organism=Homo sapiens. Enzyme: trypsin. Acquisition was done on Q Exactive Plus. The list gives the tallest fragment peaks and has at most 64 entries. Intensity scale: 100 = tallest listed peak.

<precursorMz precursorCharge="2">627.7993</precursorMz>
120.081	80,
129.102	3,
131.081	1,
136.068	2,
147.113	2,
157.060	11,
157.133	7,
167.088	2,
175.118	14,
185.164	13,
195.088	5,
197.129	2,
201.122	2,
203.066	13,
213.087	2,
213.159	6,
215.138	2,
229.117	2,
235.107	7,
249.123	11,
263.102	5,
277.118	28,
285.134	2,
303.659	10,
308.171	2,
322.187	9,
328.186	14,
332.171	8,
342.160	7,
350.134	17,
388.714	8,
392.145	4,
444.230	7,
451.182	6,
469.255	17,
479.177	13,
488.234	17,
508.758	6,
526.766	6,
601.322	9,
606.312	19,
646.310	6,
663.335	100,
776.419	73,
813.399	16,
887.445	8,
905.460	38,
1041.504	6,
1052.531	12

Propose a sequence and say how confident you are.
SDFEIGHFFR (99%)

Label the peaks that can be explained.
120.081 [F immonium] | 175.118 [y1] | 195.088 [int GH] | 203.066 [b2] | 235.107 [int DF-CO] | 249.123 [int FE-CO] | 263.102 [int DF] | 277.118 [int FE] | 285.134 [int HF] | 308.171 [int IGH] | 322.187 [y2] | 332.171 [y5^2] | 350.134 [b3] | 388.714 [y6^2] | 392.145 [int DFE] | 444.230 [y7-H2O^2] | 451.182 [a4] | 469.255 [y3] | 479.177 [b4] | 526.766 [y8^2] | 606.312 [y4] | 646.310 [y5-NH3] | 663.335 [y5] | 776.419 [y6] | 887.445 [y7-H2O] | 905.460 [y7] | 1052.531 [y8]

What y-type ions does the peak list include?
y1, y2, y3, y4, y5, y6, y7 and y8.